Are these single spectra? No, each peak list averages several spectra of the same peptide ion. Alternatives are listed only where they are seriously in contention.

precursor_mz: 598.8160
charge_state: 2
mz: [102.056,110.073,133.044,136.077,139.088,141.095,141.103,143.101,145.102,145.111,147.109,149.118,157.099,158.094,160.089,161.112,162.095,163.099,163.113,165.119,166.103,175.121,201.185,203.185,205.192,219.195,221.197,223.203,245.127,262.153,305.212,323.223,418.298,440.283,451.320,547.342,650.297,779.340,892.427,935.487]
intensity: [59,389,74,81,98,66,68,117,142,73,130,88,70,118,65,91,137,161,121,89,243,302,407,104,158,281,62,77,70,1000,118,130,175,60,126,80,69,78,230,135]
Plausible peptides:
1) [iTRAQ8plex]-LEC[Carbamidomethyl]LDSR (99%)
Calculated mass: 1195.6174 Da; Backbone bonds with an ion: 4 of 6; Order not fixed by the main ion series: C3-D5
Interpreted peaks:
102.056  E immonium
133.044  C(cam) immonium
158.094  y1-NH3
175.121  y1
245.127  y2-NH3
262.153  y2
305.212  whole tag
418.298  b1
547.342  b2
650.297  y5
779.340  y6
935.487  b5

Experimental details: This one is from Escherichia coli. Fragmentation: HCD.